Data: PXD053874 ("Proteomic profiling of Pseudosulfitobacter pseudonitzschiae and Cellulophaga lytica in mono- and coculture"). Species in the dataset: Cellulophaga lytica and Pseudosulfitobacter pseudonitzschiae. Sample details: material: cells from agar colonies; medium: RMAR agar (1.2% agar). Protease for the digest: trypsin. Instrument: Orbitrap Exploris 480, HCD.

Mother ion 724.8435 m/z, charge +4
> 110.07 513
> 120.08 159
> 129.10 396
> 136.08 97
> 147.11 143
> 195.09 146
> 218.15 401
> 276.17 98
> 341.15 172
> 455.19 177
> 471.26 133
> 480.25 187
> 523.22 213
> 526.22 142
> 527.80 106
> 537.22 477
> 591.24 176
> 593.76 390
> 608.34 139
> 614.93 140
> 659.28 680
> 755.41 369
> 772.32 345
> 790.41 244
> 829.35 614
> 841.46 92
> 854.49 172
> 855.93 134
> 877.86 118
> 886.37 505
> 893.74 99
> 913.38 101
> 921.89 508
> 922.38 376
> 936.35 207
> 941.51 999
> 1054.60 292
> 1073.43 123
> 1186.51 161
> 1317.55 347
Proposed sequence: HGYYWNDHIMPENNAISVFKFDAK
Est. probability: 0.99
Mods: none; Matched intensity: 92%; Backbone bonds with an ion: 15 of 23; Measured neutral mass: 2895.345 Da; Order not fixed by the main ion series: H1-G2, Y3-H8, P11-E12, F21-D22
Annotated peaks: y1 at 147.11, y2 at 218.15, y4 at 480.25, y5 at 608.34, y6 at 755.41, y7 at 854.49, y8 at 941.51, y8 2+ at 471.26, y9 at 1054.60, y9 2+ at 527.80, y14 2+ at 790.41, y15 2+ at 855.93, b2 at 195.09, b8 at 1073.43, b8 2+ at 537.22, b9 at 1186.51, b9 2+ at 593.76, b10 at 1317.55, b10 2+ at 659.28, b12 2+ at 772.32, b13 2+ at 829.35, b14 2+ at 886.37, b14 3+ at 591.24, b15 2+ at 921.89, b15 3+ at 614.93, b22 3+ at 893.74, y1-H2O at 129.10, b14-NH3 2+ at 877.86, b15-NH3 2+ at 913.38, internal FK at 276.17, internal PEN at 341.15, internal PENN at 455.19, internal PENNA at 526.22, H immonium at 110.07, F immonium at 120.08, Y immonium at 136.08